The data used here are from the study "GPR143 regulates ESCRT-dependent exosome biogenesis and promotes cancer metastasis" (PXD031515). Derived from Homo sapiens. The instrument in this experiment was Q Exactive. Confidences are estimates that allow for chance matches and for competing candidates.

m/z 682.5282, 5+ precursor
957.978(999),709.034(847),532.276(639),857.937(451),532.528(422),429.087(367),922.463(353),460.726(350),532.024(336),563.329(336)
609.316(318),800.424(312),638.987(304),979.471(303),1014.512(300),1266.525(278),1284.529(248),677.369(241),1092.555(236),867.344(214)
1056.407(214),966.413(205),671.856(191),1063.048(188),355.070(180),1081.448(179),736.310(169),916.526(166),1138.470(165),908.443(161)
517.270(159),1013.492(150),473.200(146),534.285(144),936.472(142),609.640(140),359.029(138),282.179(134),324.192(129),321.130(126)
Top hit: no peptide assigned
Measured neutral mass: 3407.605 Da